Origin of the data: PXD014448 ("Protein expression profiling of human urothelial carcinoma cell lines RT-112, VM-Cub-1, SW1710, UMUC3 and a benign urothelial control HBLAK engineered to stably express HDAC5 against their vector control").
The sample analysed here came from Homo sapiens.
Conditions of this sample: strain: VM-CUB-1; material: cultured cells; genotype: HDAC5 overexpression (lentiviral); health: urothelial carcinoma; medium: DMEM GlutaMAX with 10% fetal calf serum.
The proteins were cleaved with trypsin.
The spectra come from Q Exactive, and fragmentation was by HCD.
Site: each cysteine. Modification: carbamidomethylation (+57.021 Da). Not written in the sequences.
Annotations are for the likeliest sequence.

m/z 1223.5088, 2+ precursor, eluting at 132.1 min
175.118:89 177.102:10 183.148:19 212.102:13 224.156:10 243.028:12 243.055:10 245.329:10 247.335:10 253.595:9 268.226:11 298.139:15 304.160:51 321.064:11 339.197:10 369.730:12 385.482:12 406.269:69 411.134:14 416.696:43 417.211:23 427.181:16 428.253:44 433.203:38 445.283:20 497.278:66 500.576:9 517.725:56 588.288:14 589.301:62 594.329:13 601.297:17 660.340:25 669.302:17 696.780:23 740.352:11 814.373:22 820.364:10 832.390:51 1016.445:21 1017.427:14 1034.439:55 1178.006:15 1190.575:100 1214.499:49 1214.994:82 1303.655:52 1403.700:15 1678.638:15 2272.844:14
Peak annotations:
y1 175.12
b1 268.23
y2 304.16
internal CYS 411.13
b2 428.25
y3 433.20
b3 588.29
y4 589.30
y11++ 696.78
y6-H2O 814.37
b5-H2O 820.36
y6 832.39
y8-H2O 1016.45
y8-NH3 1017.43
y8 1034.44
parent-H2O++ 1214.50
parent-NH3++ 1214.99
y14-NH3 1678.64
ID: [Myristoyl]-GCCYSSENEDSDQDREER (prob. 0.90)
Calculated monoisotopic mass: 2445.0060 Da
Precursor mass error: -1.2 ppm
Explained intensity: 47%
From protein: Ragulator complex protein LAMTOR1 (LAMTOR1, Q6IAA8)